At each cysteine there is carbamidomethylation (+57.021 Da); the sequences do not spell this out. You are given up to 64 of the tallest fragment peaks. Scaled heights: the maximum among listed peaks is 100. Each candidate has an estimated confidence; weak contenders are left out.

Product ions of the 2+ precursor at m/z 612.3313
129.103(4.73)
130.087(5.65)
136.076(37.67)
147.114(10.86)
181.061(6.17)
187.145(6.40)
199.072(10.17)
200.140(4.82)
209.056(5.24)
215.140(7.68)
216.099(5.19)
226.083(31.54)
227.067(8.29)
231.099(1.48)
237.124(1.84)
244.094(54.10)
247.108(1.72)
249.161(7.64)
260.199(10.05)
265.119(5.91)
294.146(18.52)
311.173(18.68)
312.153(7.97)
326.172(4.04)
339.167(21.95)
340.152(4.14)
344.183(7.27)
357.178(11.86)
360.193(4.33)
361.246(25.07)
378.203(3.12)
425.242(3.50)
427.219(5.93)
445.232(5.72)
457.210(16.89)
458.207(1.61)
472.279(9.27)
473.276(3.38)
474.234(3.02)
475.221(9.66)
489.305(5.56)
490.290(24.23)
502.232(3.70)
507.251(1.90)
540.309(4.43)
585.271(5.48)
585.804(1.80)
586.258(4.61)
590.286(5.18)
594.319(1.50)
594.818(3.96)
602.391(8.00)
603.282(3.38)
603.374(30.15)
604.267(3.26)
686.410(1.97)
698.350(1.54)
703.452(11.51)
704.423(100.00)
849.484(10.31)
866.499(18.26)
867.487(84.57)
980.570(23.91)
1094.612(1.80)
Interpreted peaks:
147.11: y1
260.20: y2
361.25: y3
490.29: y4
603.37: y5
704.42: y6
867.49: y7
980.57: y8
1094.61: y9
244.09: b2
357.18: b3
129.10: y1-H2O
130.09: y1-NH3
472.28: y4-H2O
686.41: y6-H2O
849.48: y7-H2O
425.24: y7-H2O(2+)
226.08: b2-H2O
227.07: b2-NH3
339.17: b3-H2O
340.15: b3-NH3
502.23: b4-H2O
603.28: b5-H2O
604.27: b5-NH3
216.10: a2
187.15: internal TI-CO
215.14: internal TI
231.10: internal Q(+0.98)T
237.12: internal YT-CO
247.11: internal YT-H2O
265.12: internal YT
326.17: internal TIQ(+0.98)-H2O
344.18: internal TIQ(+0.98)
360.19: internal LYT-H2O
378.20: internal LYT
445.23: internal TIQ(+0.98)T
507.25: internal YTIQ(+0.98)
136.08: Imm-Y
Top candidate: ENLYTIQ(+0.98)TLK
Certainty: 0.99
Molecular formula: C55H90N12O19
Calculated mass: 1222.6445 Da
Share of listed intensity explained: 75%
Protein: Epsin-3 (EPN3, Q9H201)
Position in protein: 98-107
Organism: Homo sapiens

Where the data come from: The sample derives from Homo sapiens. The proteins had been digested by trypsin. Fragmentation = HCD.